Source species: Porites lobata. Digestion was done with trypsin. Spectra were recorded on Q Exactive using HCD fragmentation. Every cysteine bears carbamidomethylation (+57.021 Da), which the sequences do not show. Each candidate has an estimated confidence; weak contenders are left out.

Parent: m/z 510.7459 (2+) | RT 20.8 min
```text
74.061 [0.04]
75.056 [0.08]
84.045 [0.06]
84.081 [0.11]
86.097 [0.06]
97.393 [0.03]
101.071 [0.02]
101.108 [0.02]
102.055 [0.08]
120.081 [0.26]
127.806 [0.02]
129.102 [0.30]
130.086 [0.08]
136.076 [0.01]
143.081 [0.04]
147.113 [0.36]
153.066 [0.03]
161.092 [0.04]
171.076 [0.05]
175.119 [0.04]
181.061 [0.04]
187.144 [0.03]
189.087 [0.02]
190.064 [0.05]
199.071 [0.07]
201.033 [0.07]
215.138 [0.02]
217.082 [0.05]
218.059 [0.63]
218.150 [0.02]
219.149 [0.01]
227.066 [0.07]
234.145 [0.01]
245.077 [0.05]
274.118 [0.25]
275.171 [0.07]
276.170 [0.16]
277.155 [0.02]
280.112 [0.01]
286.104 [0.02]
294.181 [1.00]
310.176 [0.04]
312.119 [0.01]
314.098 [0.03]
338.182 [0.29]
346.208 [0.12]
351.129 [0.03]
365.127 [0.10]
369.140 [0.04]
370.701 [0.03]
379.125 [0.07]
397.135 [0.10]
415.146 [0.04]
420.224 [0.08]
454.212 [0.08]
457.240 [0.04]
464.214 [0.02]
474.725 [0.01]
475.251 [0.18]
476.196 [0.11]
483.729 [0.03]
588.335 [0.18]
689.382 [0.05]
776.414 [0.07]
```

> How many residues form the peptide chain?
It contains 10 residues.

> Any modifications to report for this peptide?
The answer is no.

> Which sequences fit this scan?
EDSTLEAGAK (prob. 99%)

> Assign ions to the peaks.
74.061 (imm(T)) | 84.045 (imm(E-H2O)) | 84.081 (imm(K-NH3)) | 86.097 (imm(L/I)) | 101.108 (imm(K)) | 102.055 (a1) | 129.102 (y1-H2O) | 130.086 (y1-NH3) | 147.113 (y1) | 217.082 (a2) | 218.150 (y2) | 227.066 (b2-H2O) | 245.077 (b2) | 275.171 (y3) | 314.098 (b3-H2O) | 346.208 (y4) | 415.146 (b4-H2O) | 457.240 (y5-H2O) | 475.251 (y5) | 588.335 (y6) | 689.382 (y7) | 776.414 (y8)

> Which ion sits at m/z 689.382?
m/z: 689.382 | Ion: y7 | Description: the last 7 residues (TLEAGAK), charge 1+